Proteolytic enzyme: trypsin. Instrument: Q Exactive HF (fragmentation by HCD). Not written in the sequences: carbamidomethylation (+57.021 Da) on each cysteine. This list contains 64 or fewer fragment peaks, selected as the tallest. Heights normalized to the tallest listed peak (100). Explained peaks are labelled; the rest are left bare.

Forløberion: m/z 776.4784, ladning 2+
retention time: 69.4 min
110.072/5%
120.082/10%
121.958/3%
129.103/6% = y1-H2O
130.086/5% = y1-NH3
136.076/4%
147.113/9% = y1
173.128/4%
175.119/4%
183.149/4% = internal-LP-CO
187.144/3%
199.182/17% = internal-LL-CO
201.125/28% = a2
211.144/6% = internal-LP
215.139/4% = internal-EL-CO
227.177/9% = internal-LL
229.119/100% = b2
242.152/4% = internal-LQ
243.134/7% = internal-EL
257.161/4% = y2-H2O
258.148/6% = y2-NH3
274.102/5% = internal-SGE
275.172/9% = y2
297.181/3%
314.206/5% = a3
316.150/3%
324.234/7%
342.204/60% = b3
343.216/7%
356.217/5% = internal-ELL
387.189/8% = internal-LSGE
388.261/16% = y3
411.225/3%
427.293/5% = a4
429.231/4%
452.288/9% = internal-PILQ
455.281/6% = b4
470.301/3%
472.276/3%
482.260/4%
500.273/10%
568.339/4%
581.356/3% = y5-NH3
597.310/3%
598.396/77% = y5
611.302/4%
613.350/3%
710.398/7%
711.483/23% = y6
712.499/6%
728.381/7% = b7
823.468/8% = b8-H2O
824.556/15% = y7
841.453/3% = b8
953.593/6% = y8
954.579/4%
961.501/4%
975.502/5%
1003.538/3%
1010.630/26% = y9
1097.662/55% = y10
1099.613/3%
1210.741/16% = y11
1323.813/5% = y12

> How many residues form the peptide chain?
14 residues.

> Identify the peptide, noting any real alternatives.
- VELLSGEILPILQK (near certain)

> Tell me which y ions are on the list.
y1, y2, y3, y5, y6, y7, y8, y9, y10, y11 and y12.

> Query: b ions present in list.
b2, b3, b4, b7 and b8.